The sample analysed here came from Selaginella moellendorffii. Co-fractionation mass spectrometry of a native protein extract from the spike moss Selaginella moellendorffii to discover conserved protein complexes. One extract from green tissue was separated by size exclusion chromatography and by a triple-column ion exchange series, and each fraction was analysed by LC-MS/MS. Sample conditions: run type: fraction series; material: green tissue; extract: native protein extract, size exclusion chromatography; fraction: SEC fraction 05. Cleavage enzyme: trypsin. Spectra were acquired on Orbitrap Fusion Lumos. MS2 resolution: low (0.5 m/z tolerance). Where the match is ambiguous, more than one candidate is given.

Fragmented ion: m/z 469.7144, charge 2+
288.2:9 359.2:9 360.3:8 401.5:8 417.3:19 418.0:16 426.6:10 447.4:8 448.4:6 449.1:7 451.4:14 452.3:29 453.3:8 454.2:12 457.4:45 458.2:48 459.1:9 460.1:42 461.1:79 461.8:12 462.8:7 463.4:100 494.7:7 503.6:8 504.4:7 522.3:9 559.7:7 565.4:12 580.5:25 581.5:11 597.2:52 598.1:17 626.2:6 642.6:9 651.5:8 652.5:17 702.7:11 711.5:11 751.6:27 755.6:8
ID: GDDAYELR (prob. 98%)
Mods: none | Elemental formula: C39H59N11O16 | Precursor error: +0.1 ppm | Share of listed intensity explained: 22% | Bond coverage: 3 of 7 | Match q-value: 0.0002 | Protein: Trafficking protein particle complex subunit (SELMODRAFT_152815, D8S611) | Position in protein: 160-167 | Protein's organism: Selaginella moellendorffii
Marked peaks: 461.1 -> prec-18^2 | 580.5 -> y4 | 417.3 -> y3 | 581.5 -> y4 M+1 | 522.3 -> b5 | 288.2 -> b3 or y2 | 359.2 -> b4 | 651.5 -> y5